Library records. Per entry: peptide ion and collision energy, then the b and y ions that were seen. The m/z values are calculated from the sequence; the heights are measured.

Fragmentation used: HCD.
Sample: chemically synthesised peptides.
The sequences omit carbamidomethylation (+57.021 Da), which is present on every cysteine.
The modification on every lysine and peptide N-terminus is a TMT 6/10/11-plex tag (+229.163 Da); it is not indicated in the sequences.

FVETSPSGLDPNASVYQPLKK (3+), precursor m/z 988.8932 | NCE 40
[367.270,20] [y2^2+]|[376.276,290] [y1]|[377.239,589] [b1]|[472.339,230] [y4^2+]|[476.307,390] [b2]|[536.368,30] [y5^2+]|
[605.350,599] [b3]|[617.900,60] [y6^2+]|[667.434,30] [y7^2+]|[706.397,480] [b4]|[710.950,30] [y8^2+]|[733.534,250] [y2]|
[746.469,20] [y9^2+]|[793.429,729] [b5]|[846.618,90] [y3]|[852.016,70] [y11^2+]|[890.482,10] [b6]|[943.670,999] [y4]|
[977.514,130] [b7]|[1034.536,270] [b8]|[1071.729,100] [y5]|[1086.625,10] [y16^2+]|[1147.620,160] [b9]|[1234.792,200] [y6]|
[1262.647,669] [b10]|[1333.861,50] [y7]|[1420.893,60] [y8]|[1473.742,20] [b12]|[1491.930,20] [y9]|[1631.811,10] [b14]|
[1703.026,30] [y11]

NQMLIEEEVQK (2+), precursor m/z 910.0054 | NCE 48
[344.213,689] [b1]|[376.276,270] [y1]|[472.272,999] [b2]|[504.334,110] [y2]|[603.312,699] [b3]|[603.403,40] [y3]|
[716.396,390] [b4]|[829.480,160] [b5]|[958.523,90] [b6]|[1087.566,40] [b7]|[1216.608,40] [b8]

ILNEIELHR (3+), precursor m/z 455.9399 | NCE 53
[156.593,40] [y2^2+]|[175.119,529] [y1]|[312.178,130] [y2]|[343.254,999] [b1]|[425.262,110] [y3]|[456.338,430] [b2]|
[554.305,110] [y4]|[570.381,280] [b3]|[667.389,10] [y5]|[699.424,50] [b4]

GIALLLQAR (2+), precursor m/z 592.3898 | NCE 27
[175.119,999] [y1]|[246.156,130] [y2]|[287.192,350] [b1]|[374.215,140] [y3]|[400.276,509] [b2]|[471.313,190] [b3]|
[584.397,739] [b4]|[697.481,839] [b5]|[784.504,430] [y7]|[897.588,150] [y8]|[938.624,340] [b7]|[1009.661,350] [b8]

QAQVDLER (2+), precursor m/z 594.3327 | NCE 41
[175.119,999] [y1]|[304.162,70] [y2]|[358.229,380] [b1]|[417.246,699] [y3]|[429.266,200] [b2]|[532.273,90] [y4]|
[557.324,460] [b3]|[631.341,70] [y5]|[656.393,140] [b4]|[759.400,40] [y6]|[771.420,899] [b5]|[830.437,230] [y7]|
[884.504,120] [b6]|[1013.547,120] [b7]

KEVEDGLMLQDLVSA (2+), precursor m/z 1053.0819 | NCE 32
[177.087,20] [y2]|[587.428,20] [b1]|[615.361,240] [b7^2+]|[680.881,390] [b8^2+]|[716.471,20] [b2]|[737.423,220] [b9^2+]|
[801.452,140] [b10^2+]|[815.539,20] [b3]|[858.966,999] [b11^2+]|[915.508,170] [b12^2+]|[944.582,20] [b4]|[965.042,40] [b13^2+]|
[1008.558,10] [b14^2+]|[1059.609,60] [b5]|[1116.630,20] [b6]|[1229.714,40] [b7]|[1360.755,40] [b8]|[1473.839,20] [b9]

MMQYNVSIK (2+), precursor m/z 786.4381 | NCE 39
[361.211,809] [b1]|[376.276,999] [y1]|[489.360,290] [y2]|[492.251,549] [b2]|[576.392,629] [y3]|[620.310,669] [b3]|
[675.460,210] [y4]|[783.373,280] [b4]|[789.503,250] [y5]|[897.416,500] [b5]|[952.567,170] [y6]|[996.484,210] [b6]|
[1080.625,70] [y7]|[1083.516,180] [b7]|[1196.600,50] [b8]|[1211.666,70] [y8]

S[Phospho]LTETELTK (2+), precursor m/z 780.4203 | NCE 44
[376.276,999] [y1]|[397.169,310] [b1]|[477.323,719] [y2]|[510.253,30] [b2]|[590.407,410] [y3]|[719.450,170] [y4]|
[820.498,170] [y5]|[949.540,70] [y6]|[1050.588,60] [y7]|[1163.672,10] [y8]

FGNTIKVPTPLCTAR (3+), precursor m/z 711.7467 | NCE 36
[175.119,819] [y1]|[246.156,150] [y2]|[347.204,110] [y3]|[377.239,310] [b1]|[434.260,220] [b2]|[507.234,110] [y4]|
[548.303,410] [b3]|[560.350,999] [b6^2+]|[609.884,400] [b7^2+]|[620.318,60] [y5]|[649.351,559] [b4]|[708.934,200] [b9^2+]|
[717.371,310] [y6]